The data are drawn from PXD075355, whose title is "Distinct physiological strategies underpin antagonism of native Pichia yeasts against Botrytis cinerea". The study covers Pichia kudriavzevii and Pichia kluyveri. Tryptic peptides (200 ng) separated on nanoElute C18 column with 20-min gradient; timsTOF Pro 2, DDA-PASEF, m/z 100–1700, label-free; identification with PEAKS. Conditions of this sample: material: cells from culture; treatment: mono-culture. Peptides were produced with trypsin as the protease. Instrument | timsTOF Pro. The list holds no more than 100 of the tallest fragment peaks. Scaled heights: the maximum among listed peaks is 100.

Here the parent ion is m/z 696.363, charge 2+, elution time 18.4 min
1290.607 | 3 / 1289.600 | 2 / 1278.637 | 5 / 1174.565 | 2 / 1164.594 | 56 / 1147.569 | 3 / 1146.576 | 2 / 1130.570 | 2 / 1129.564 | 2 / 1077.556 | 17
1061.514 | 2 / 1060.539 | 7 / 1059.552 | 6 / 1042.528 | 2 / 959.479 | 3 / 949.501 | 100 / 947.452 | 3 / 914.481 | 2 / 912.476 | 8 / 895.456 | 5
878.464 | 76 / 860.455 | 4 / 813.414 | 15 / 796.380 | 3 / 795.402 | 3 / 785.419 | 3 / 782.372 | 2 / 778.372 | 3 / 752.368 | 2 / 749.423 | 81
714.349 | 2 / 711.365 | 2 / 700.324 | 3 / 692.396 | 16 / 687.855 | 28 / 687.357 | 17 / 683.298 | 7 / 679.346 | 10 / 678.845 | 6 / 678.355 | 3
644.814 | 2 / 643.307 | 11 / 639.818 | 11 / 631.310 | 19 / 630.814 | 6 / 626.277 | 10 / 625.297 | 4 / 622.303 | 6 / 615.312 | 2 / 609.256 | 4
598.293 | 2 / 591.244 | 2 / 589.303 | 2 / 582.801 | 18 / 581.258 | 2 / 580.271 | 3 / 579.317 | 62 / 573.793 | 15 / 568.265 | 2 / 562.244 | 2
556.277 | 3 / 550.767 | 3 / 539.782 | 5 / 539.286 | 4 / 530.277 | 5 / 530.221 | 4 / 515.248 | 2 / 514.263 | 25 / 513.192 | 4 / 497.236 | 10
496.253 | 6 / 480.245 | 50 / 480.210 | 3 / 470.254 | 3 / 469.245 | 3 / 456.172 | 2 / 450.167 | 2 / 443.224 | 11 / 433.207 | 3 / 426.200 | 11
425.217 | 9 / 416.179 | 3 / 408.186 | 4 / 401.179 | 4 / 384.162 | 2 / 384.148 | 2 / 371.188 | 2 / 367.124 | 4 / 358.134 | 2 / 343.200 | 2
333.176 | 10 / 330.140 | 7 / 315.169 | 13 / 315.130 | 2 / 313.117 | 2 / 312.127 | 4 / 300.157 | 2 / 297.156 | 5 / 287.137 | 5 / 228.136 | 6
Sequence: LNSQAEGIVFDAK (very strong)
Mods: none | Chemical formula: C61H98N16O21 | Backbone bonds with an ion: 11 of 12 | Measured neutral mass: 1390.711 Da
Ion assignments: 228.14 -> b(2) | 287.14 -> int SQA | 297.16 -> b(3)-H2O | 300.16 -> int EGI | 315.17 -> b(3) | 330.14 -> int NSQ | 333.18 -> y(3) | 401.18 -> int NSQA | 416.18 -> int SQAE | 425.22 -> b(4)-H2O | 426.20 -> b(4)-NH3 | 433.21 -> int VFDA | 443.22 -> b(4) | 480.25 -> y(4) | 496.25 -> b(5)-H2O | 497.24 -> b(5)-NH3 | 514.26 -> b(5) | 530.28 -> y(10)-H2O^2 | 539.29 -> y(10)^2 | 573.79 -> y(11)-H2O^2 | 579.32 -> y(5) | 582.80 -> y(11)^2 | 615.31 -> a(6) | 625.30 -> b(6)-H2O | 626.28 -> b(6)-NH3 | 630.81 -> y(12)-H2O^2 | 631.31 -> y(12)-NH3^2 | 639.82 -> y(12)^2 | 643.31 -> b(6) | 683.30 -> b(7)-NH3 | 687.36 -> p-H2O^2 | 687.86 -> p-NH3^2 | 692.40 -> y(6) | 700.32 -> b(7) | 749.42 -> y(7) | 785.42 -> a(8) | 795.40 -> b(8)-H2O | 796.38 -> b(8)-NH3 | 813.41 -> b(8) | 860.46 -> y(8)-H2O | 878.46 -> y(8) | 895.46 -> b(9)-NH3 | 912.48 -> b(9) | 949.50 -> y(9) | 1042.53 -> b(10)-NH3 | 1059.55 -> b(10) | 1060.54 -> y(10)-NH3 | 1077.56 -> y(10) | 1146.58 -> y(11)-H2O | 1147.57 -> y(11)-NH3 | 1164.59 -> y(11) | 1174.57 -> b(11) | 1278.64 -> y(12)